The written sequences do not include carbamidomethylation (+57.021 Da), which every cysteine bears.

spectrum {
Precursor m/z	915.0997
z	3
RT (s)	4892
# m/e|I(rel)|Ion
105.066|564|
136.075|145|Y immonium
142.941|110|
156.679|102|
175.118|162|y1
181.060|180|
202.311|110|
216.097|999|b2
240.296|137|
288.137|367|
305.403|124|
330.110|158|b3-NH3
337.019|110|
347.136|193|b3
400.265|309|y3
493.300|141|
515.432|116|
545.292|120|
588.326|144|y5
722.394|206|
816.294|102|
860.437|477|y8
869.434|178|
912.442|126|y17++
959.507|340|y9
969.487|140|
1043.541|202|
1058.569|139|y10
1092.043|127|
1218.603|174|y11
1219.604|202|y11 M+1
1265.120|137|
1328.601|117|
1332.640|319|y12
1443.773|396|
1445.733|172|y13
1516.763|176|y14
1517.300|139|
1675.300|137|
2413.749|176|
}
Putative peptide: SQMESMLISGYALNCVVGSQGMPKR (strong)
Modifications: only the fixed ones
Elemental formula: C114H191N33O37S4
Calculated monoisotopic mass: 2742.2961 Da
Observed mass: 2742.277 Da

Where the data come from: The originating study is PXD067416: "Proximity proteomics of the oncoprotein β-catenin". Origin (species): Homo sapiens. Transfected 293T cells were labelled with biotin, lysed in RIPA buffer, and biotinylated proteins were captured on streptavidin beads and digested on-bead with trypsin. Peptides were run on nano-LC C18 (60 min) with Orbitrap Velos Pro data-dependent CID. Conditions of this sample: strain: HEK293T; material: cells, streptavidin pull-down of biotinylated proteins; treatment: biotin; dose: 500 µM biotin; time: 0.5 h biotin labelling; medium: DMEM with 10% fetal bovine serum. Proteins were proteolysed with trypsin. Run on LTQ Orbitrap Velos, fragmented with HCD.